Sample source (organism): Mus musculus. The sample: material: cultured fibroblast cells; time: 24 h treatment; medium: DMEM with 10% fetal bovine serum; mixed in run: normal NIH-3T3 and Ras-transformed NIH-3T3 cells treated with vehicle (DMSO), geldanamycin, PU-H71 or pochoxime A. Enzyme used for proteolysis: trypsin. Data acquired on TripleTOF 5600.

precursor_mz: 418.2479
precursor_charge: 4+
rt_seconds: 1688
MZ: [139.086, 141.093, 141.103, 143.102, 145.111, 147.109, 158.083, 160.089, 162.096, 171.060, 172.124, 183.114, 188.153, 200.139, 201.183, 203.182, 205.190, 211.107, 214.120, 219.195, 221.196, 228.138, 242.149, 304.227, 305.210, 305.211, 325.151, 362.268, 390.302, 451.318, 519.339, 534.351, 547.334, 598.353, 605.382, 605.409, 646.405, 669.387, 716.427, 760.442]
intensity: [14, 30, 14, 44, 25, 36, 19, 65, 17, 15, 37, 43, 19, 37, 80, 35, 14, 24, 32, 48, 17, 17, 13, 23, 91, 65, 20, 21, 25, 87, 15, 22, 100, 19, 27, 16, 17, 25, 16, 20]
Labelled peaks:
451.318  y1 +K[iTRAQ8plex]
598.353  y2 +M[Oxidation]
669.387  y3 +A
547.334  b2 +[iTRAQ8plex]-LE
646.405  b3 +V
760.442  b4 +N
534.351  y2-CH4SO
390.302  a1
519.339  a2
305.211  intact tag
First choice: [iTRAQ8plex]-LEVNLQAM[Oxidation]K[iTRAQ8plex], probability 99%
PTMs: an iTRAQ 8-plex tag on the N-terminus, oxidation on M8 and an iTRAQ 8-plex tag on K9 | Formula: C59[13C]14H128N18[15N]2O21S | Calculated monoisotopic mass: 1668.9694 Da | Precursor error: -4.1 ppm | Share of listed intensity explained: 30% | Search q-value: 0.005 | Protein match: Myosin-9 (Myh9, Q8VDD5) | Organism: Mus musculus